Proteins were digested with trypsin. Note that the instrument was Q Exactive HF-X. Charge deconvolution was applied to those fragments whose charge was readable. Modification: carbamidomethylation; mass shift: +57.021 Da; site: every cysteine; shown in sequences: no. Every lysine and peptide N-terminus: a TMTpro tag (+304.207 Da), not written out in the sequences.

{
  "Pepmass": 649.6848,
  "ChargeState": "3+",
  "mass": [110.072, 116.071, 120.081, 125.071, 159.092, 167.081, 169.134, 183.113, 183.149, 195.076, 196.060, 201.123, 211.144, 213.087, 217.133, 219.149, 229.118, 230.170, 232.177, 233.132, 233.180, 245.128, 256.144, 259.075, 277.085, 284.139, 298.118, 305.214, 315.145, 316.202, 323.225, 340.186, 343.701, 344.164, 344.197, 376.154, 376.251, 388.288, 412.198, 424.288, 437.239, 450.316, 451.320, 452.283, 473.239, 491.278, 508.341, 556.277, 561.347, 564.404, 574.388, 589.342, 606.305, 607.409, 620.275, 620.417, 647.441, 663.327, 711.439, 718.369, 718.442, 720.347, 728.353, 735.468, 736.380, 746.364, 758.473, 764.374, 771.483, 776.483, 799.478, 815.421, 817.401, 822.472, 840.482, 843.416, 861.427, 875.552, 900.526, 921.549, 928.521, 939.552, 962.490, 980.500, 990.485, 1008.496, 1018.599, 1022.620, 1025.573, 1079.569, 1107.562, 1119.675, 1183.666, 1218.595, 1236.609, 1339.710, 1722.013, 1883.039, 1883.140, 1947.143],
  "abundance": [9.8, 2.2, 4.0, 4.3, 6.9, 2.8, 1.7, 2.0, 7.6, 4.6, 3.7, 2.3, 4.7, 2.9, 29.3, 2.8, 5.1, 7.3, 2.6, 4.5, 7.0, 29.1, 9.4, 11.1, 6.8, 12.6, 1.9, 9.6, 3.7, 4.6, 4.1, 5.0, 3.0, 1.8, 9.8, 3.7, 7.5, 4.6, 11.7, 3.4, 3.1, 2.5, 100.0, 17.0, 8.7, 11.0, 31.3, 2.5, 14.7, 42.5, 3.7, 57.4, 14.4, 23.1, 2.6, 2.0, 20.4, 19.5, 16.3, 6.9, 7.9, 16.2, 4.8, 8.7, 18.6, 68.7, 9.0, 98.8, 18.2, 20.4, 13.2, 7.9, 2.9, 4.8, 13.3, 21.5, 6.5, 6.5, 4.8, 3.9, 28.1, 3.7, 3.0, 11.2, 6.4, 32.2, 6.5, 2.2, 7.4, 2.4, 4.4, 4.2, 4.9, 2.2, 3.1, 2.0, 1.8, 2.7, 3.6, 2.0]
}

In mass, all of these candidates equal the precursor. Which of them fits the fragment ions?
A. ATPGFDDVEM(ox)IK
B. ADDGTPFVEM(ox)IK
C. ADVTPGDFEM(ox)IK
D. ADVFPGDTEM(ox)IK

B: ADDGTPFVEM(ox)IK. Ion types: b and y; matched: 9 for A, 15 for B, 8 for C and 8 for D.

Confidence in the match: 99%
Peak identities:
451.320	y1
764.374	b5
746.364	b5-H2O
564.404	y2
1008.496	b7
217.133	int(PF-CO)
245.128	int(PF)
843.416	b6-H2O
776.483	y4-CH4SO
647.441	y3-CH4SO
663.327	b4
736.380	a5
711.439	y3
606.305	b3
840.482	y4
980.500	a7
259.075	int(EM(ox)-H2O)
491.278	b2
344.197	int(PFV)
305.214	whole tag
473.239	int(PFVE)
376.251	b1
277.085	int(EM(ox))
861.427	b6
875.552	y5-CH4SO
990.485	b7-H2O
229.118	int(VE)
1183.666	y7
822.472	y4-H2O
1107.562	b8
1119.675	y7-CH4SO
120.081	imm(F)
939.552	y5
376.154	int(VEM(ox))
1236.609	b9
620.275	int(PFVEM(ox))
1079.569	a8
201.123	int(VE-CO)
1022.620	y6-CH4SO
1218.595	b9-H2O